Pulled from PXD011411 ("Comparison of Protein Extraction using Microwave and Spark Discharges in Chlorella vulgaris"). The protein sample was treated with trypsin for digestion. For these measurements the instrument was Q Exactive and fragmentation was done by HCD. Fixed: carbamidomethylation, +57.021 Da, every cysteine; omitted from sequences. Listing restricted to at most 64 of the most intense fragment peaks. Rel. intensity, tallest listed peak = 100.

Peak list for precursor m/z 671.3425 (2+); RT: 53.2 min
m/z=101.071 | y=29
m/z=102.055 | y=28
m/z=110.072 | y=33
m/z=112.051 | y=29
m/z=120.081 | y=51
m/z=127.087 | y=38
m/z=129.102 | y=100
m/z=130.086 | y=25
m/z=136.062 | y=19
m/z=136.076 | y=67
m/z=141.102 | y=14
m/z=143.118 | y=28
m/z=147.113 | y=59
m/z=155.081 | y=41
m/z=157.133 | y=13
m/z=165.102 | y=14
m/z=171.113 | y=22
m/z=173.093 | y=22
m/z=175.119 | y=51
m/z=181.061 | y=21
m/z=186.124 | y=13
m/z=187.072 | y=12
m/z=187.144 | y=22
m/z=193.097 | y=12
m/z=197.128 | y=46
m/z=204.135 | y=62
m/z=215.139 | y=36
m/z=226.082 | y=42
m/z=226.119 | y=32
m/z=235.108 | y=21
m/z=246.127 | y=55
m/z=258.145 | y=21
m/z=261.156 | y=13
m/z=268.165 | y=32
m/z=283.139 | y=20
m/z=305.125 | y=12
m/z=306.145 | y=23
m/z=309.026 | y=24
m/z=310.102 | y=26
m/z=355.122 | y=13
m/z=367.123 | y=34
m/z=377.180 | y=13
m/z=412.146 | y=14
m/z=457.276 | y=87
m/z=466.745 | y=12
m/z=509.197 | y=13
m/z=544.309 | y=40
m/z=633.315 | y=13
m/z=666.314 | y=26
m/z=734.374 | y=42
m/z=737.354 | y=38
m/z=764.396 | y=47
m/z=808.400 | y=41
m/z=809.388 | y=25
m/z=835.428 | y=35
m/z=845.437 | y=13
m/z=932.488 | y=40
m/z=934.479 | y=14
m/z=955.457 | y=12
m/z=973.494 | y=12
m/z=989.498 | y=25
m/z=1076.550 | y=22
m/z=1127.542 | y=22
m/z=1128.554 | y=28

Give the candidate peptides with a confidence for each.
LTATFAAGGYQNK
Reliability: very high, 99%

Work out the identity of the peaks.
101.071 -> imm(Q), 120.081 -> imm(F), 129.102 -> y1-H2O, 130.086 -> y1-NH3, 136.076 -> imm(Y), 147.113 -> y1, 187.144 -> a2, 197.128 -> b2-H2O, 215.139 -> b2, 261.156 -> y2, 268.165 -> b3-H2O, 666.314 -> y6, 737.354 -> y7, 808.400 -> y8, 955.457 -> y9, 1127.542 -> y11, 1128.554 -> y11 13C

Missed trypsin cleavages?
There are none.